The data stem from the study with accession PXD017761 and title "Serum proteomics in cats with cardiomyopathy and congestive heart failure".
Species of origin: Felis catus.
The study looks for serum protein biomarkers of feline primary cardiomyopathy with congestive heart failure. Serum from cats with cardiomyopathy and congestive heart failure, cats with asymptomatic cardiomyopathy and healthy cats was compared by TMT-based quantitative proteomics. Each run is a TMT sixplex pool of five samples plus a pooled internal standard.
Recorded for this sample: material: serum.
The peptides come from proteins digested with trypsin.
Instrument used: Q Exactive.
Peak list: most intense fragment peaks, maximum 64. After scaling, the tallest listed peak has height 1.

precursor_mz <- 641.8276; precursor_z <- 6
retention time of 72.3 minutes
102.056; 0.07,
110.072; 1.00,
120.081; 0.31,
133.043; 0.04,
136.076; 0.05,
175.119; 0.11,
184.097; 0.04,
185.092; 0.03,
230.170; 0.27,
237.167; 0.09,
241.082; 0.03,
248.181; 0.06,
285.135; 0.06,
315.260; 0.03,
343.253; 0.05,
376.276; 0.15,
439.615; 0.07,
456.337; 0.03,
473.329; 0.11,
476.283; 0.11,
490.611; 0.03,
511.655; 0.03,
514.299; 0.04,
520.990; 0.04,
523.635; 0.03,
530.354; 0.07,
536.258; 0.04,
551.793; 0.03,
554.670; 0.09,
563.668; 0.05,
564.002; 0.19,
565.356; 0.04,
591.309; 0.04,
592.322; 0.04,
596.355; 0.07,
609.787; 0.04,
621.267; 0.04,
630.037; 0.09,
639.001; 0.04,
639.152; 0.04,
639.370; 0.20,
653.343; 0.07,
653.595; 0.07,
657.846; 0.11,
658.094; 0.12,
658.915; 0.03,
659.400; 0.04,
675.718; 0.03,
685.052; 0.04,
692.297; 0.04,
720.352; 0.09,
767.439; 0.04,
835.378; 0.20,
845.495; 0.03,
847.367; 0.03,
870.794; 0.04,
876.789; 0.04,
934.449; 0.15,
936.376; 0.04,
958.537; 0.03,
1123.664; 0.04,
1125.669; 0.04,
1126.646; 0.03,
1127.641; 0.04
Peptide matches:
#1 (tmt)-GK(tmt)WEK(tmt)PFEPEHTTEEDFHVDEDTTVR, probability 99%
Molecular formula: C163[13C]12H260N39[15N]3O55
Monoisotopic mass: 3844.9153 Da
Matched intensity: 60%
Backbone bonds with an ion: 14 of 25
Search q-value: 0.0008
From protein: Serpin domain-containing protein (SERPINA4, A0ABI7Y024)
Residues: 283-308
Observed mass: 3844.922 Da
Matched peaks: 102.056 is E immonium, 110.072 is H immonium, 120.081 is F immonium, 175.119 is y1, 230.170 is tag ion, 285.135 is int(FH), 439.615 is b5+++, 476.283 is y4, 520.990 is b7+++, 536.258 is y9++, 564.002 is b8+++, 591.309 is y5, 596.355 is b9+++, 609.787 is y10++, 639.370 is b10+++, 658.915 is b5++, 685.052 is b11+++, 720.352 is y6, 835.378 is y7, 845.495 is b8++, 876.789 is b16+++, 934.449 is y8, 958.537 is b10++